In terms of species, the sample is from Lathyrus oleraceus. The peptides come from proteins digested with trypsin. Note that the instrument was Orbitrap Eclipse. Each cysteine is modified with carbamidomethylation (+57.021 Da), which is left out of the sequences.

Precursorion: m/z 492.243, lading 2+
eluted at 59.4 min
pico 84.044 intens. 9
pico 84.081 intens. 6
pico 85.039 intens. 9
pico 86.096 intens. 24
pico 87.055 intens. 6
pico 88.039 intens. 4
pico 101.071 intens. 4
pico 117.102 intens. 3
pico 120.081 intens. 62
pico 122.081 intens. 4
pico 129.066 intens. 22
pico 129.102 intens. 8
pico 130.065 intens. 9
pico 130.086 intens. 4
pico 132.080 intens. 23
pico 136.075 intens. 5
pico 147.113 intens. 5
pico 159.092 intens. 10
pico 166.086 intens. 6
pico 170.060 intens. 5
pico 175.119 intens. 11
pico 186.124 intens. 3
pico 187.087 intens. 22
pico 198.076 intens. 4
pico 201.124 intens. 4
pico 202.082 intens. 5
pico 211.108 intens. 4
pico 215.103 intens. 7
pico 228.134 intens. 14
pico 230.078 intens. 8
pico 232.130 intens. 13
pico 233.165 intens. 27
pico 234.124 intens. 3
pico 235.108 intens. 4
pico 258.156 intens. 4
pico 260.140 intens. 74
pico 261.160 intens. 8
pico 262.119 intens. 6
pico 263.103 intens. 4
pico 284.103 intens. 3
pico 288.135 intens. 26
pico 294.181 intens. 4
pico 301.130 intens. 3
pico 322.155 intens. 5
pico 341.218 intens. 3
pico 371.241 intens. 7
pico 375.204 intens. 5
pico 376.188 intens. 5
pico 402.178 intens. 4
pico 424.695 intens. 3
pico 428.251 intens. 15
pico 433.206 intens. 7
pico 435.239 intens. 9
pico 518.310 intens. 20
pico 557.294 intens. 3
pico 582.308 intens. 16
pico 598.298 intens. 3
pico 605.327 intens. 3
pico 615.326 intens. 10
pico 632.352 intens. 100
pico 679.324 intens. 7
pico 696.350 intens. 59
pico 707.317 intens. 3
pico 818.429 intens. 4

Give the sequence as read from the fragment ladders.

The precursor's neutral mass is 982.471 Da, given m/z 492.243 and charge 2+.

y ions: C-terminus first, starting mass water plus a proton (19.018):
y1 175.119: +156.101 = R
y2 322.155: +147.036 = M(+15.99)
y3 435.239: +113.084 = L/I
y4 582.308: +147.069 = F
y5 696.350: +114.042 = N
The whole peptide (MH+) lies 287.13 above the last y ion, matching a gap (could be M + R, or T + W, in either order)

b ladder, starting at 1.007 for a proton, read from the N-terminus:
b2 288.135: +287.128 = a gap (could be M + R, or T + W, in either order)
b3 402.178: +114.043 = N

Sequence with mass gaps: [gap 287.128]NFLM(ox)R. Leu and Ile weigh the same, so both are written L.

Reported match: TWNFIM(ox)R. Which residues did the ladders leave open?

TW weighs 287.127, for the gap of 287.128.
Total: 982.469 Da calculated, 982.471 Da from the precursor.

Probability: 99%
Fragment ions: 86.096 is immonium L/I; 87.055 is immonium N; 120.081 is immonium F; 159.092 is immonium W; 175.119 is y1+; 233.165 is internal-FI-CO; 234.124 is internal-NF-CO; 258.156 is y2-CH4SO+; 260.140 is a2+; 261.160 is internal-FI; 262.119 is internal-NF; 288.135 is b2+; 301.130 is internal-WN; 322.155 is y2+; 371.241 is y3-CH4SO+; 375.204 is internal-NFI; 402.178 is b3+; 433.206 is y6-NH3++; 435.239 is y3+; 518.310 is y4-CH4SO+; 582.308 is y4+; 632.352 is y5-CH4SO+; 679.324 is y5-NH3+; 696.350 is y5+; 818.429 is y6-CH4SO+